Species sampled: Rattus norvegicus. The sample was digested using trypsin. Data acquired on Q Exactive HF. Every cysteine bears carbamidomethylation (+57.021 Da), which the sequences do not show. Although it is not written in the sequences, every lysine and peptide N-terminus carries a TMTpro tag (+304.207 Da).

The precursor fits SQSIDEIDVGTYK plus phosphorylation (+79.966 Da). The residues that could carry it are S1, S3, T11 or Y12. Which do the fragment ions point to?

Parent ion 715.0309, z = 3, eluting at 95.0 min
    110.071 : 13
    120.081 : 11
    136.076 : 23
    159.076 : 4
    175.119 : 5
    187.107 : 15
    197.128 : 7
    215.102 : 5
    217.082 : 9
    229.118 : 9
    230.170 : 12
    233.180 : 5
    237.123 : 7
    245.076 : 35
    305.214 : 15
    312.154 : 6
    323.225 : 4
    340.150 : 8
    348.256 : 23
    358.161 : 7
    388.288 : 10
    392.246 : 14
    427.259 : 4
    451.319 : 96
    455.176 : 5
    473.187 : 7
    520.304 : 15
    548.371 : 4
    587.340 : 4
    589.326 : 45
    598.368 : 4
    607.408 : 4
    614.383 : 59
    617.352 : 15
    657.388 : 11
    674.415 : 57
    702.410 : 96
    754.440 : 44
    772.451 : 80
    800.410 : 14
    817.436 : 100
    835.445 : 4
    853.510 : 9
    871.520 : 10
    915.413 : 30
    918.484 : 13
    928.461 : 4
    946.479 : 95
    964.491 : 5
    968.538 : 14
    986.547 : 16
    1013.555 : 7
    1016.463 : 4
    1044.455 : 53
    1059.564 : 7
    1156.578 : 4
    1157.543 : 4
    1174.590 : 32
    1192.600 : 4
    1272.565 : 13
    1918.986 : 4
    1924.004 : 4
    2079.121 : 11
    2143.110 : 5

S3 carries the modification: SQS[+79.9663]IDEIDVGTYK. The ion evidence from b1 at 392.246 and b2 at 520.304 matches a modified S3 and not a modification on S1. The signal assigned to y4 at 772.451, b5 at 915.413 and b6 at 1044.455 is compatible with S3 and not with T11. y2 at 614.383, y4 at 772.451 and b6 at 1044.455: consistent with S3, not with Y12.

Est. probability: 99%
Fragment assignments: 817.436 b5-98 | 451.319 y1 | 702.410 b4-98 | 946.479 b6-98 | 772.451 y4 | 614.383 y2 | 1044.455 b6 | 589.326 b3-98 | 754.440 y4-18 | 245.076 int DE | 1174.590 b8-98 | 915.413 b5 | 136.076 Imm-Y | 986.547 y6 | 187.107 int DV-28 | 520.304 b2 | 305.214 intact tag | 392.246 b1 | 968.538 y6-18 | 1272.565 b8 | 871.520 y5 | 853.510 y5-18 | 217.082 int DE-28 | 229.118 int ID | 340.150 int IDE-18 | 1059.564 b7-98 | 358.161 int IDE | 473.187 int DEID | 215.102 int DV | 159.076 int GT | 1157.543 b7 | 427.259 y5-18^2 | 1016.463 a6